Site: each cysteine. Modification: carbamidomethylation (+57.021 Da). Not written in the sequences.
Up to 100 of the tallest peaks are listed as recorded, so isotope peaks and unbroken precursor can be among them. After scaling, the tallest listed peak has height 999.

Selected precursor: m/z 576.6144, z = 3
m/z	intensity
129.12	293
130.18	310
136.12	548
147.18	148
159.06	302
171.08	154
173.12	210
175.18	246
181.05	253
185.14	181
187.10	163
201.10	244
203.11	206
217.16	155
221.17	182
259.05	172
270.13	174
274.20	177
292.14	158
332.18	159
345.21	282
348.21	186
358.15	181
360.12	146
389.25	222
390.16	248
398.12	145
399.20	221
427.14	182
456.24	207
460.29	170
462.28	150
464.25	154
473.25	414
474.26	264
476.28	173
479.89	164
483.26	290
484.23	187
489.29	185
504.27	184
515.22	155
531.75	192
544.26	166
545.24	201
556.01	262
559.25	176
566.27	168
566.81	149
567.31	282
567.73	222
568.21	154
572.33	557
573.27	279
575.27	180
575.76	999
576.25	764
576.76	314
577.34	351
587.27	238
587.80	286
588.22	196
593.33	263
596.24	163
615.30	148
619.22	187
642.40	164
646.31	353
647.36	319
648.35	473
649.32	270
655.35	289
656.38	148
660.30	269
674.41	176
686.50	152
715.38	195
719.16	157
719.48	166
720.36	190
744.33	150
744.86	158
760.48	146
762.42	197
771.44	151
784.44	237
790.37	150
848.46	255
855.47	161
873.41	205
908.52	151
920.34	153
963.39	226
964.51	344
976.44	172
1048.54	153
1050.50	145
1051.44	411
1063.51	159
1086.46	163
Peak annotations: 136.12 is Imm-Y, 175.18 is y1+, 274.20 is y2+, 292.14 is b2+, 345.21 is y3+, 360.12 is y6++, 460.29 is y8++, 473.25 is y4+, 572.33 is y5+, 573.27 is y5+ 13C, 848.46 is y7+, 1048.54 is y9+
Best match: YQTSVTEAEM(+15.99)VQAVR
Confidence: near certain
Modifications: oxidation on M10; Chemical formula: C72H118N20O27S; Theoretical neutral mass: 1726.8196 Da; Precursor error: +1.0 ppm; Matched intensity: 15%; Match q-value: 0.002; Source protein: GTP cyclohydrolase 1 (folE, Q10VY5); Location: 19-33; Precursor neutral mass: 1726.821 Da; Order not fixed by the main ion series: Y1-Q2, T3-T6

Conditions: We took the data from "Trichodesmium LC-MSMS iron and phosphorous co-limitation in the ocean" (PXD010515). The sample derives from Trichodesmium erythraeum IMS101. Sample conditions: strain: IMS101. The proteins had been digested by trypsin. Instrument: Orbitrap Fusion. Expect fragment mass errors of up to 0.5 m/z.